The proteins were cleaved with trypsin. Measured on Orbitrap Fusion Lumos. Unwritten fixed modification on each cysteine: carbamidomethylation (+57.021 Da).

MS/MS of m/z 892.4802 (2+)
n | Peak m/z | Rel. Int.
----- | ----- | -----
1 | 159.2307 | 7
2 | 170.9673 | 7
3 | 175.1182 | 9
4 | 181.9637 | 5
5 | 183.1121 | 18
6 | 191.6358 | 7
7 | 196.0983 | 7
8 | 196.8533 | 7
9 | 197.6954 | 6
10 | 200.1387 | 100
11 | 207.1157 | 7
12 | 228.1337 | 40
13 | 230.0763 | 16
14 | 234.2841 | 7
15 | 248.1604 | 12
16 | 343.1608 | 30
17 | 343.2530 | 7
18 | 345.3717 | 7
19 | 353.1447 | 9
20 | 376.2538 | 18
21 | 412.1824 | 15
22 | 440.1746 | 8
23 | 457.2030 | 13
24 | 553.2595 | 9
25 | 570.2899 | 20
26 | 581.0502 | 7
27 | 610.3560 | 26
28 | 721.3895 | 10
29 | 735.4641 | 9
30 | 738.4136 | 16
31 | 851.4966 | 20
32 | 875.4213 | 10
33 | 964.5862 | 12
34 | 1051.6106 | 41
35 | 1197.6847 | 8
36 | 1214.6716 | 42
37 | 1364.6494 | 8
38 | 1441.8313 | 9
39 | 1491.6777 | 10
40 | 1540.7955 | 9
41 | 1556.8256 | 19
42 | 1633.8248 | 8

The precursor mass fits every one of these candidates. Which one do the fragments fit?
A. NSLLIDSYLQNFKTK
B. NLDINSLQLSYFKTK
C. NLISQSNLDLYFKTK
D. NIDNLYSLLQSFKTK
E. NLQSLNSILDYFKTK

NIDNLYSLLQSFKTK, listed as D.

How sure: confident
Labelled peaks:
ion	m/z
a2	200.1387
b2	228.1337
int. DN	230.0763
y2	248.1604
b3	343.1608
y3	376.2538
b4-NH3	440.1746
b4	457.2030
b5-NH3	553.2595
b5	570.2899
y5	610.3560
y6-NH3	721.3895
y6	738.4136
y7	851.4966
y8	964.5862
y9	1051.6106
y10	1214.6716
y13	1556.8256